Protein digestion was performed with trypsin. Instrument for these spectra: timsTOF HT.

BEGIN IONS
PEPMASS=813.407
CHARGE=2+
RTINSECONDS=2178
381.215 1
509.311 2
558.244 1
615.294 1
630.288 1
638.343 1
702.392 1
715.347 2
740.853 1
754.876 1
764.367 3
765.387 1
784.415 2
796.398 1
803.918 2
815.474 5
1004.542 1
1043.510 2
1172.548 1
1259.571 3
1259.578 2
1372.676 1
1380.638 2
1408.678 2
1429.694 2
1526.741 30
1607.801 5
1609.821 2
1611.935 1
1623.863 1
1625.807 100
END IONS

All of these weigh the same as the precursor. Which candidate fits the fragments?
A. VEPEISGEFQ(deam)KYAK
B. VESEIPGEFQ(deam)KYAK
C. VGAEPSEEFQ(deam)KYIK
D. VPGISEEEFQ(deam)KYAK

Answer: D (VPGISEEEFQ(deam)KYAK). The matched b and y ions number 5 for A, 5 for B, 1 for C and 12 for D.

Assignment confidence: 0.98
Interpreted peaks: 381.215 = y3, 509.311 = y4, 630.288 = y10²⁺, 638.343 = y5, 715.347 = y12²⁺, 754.876 = y13-H2O²⁺, 1043.510 = y8, 1172.548 = y9, 1259.578 = y10, 1372.676 = y11, 1408.678 = b12, 1429.694 = y12, 1526.741 = y13, 1625.807 = parent